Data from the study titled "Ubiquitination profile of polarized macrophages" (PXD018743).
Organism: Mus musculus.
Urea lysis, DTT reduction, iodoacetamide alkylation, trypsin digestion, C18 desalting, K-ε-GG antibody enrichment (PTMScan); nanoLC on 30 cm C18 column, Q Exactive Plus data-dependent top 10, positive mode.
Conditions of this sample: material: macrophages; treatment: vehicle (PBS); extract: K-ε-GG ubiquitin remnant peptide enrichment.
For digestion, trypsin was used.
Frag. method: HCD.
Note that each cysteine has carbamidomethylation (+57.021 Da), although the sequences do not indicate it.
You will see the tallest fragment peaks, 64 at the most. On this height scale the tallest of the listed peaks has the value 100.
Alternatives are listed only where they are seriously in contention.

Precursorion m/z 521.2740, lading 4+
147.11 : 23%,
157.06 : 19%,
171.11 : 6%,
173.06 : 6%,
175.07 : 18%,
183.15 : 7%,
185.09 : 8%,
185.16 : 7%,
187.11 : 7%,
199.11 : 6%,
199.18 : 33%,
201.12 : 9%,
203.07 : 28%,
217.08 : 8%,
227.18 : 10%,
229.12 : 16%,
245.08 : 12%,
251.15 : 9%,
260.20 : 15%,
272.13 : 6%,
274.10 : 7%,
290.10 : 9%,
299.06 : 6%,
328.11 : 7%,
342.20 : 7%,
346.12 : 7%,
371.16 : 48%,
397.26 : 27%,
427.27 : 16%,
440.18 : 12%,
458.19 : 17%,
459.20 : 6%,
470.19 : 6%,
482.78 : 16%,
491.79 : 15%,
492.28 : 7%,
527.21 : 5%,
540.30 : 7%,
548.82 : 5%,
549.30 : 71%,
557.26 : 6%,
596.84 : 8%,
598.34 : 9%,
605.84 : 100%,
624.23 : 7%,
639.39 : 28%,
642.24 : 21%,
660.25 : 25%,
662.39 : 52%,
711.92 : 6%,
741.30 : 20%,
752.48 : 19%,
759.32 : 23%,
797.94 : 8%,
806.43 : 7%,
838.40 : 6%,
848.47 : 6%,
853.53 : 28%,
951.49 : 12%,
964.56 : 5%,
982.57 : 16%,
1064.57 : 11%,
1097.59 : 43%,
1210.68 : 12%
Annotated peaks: y1 +K 147.11; y2 +I 260.20; y3 +H 397.26; y4 +K[GG] 639.39; y5 +L 752.48; y6 +T 853.53; y6++ 427.27; y7 +E 982.57; y7++ 491.79; y8 +D 1097.59; y8++ 549.30; y9 +L 1210.68; y9++ 605.84; y10++ +L 662.39; y11++ +V 711.92; y13++ +GD 797.94; y14++ +T 848.47; y15+++ +P 598.34; b2 +SD 203.07; b3 +S 290.10; b7 660.25; b8 +V 759.32; y7-H2O 964.56; y7-H2O++ 482.78; y8-H2O++ 540.30; y9-H2O++ 596.84; b5-H2O 470.19; b6-H2O 527.21; b7-H2O 642.24; b8-H2O 741.30; a2 175.07; internal PT-CO 171.11; internal GD 173.06; internal SP 185.09; internal PT 199.11; internal LL-CO 199.18; internal LD-CO 201.12; internal DE-CO 217.08; internal LL 227.18; internal LD 229.12; internal DE 245.08; internal HI 251.15; internal GDV 272.13; internal TGD 274.10; internal DET-H2O 328.11; internal LLD 342.20; internal DET 346.12; internal PTGD 371.16
Best hit: SDSPTGDVLLDETLK[GG]HIK
Match probability: 99%
Also possible: none
Cleavages seen: 15 of 17
From protein: Golgi phosphoprotein 3-like (Golph3l, Q8R088)
Order not shown by the fragments: S1-D2, G6-D7